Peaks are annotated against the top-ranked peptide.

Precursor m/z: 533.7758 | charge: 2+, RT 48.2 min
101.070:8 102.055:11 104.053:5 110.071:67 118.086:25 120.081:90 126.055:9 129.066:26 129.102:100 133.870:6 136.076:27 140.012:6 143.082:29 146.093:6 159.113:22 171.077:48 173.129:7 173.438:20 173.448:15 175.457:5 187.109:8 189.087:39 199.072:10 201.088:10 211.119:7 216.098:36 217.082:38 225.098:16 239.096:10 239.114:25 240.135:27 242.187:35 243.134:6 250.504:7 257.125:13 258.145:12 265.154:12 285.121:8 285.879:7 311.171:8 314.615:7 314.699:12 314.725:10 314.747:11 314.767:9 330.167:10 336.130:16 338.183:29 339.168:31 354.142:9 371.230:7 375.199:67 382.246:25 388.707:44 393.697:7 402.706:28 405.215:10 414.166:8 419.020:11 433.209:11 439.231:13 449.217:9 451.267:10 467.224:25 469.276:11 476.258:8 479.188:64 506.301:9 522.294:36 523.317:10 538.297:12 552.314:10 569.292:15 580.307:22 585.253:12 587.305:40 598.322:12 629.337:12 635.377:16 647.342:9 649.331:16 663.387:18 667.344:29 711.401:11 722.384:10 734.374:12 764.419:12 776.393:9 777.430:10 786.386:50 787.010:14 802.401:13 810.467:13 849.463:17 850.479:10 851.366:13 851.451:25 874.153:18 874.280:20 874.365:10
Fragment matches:
ion	m/z
y1	118.086
y2	265.154
y4	522.294
y5	635.377
y6	764.419
y7	851.451
b2	216.098
b7	802.401
b2-NH3	199.072
b3-H2O	285.121
b4-H2O	414.166
E immonium	102.055
F immonium	120.081
Possible sequences:
1. NTSELKEFV	99%
Elemental formula: C47H75N11O17; Calculated mass: 1065.5342 Da; Matched intensity: 16%; Cleavages seen: 6 of 8; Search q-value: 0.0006; Source protein: Breast cancer type 1 susceptibility protein (BRCA1, P38398); Position in protein: 714-722; Protein's organism: Homo sapiens

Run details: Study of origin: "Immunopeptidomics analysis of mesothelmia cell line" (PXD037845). The biological source of the sample is Homo sapiens. Cryomilled cells lysed in IGEPAL buffer; HLA-I complexes captured with W6/32 antibody, eluted with 10% acetic acid, RP-HPLC fractionated into 48 fractions concatenated to 10; nanoLC C18 Orbitrap Fusion DDA, HCD, no enzyme. The experiment did not involve protease digestion of the sample. Spectra were acquired on Orbitrap Fusion.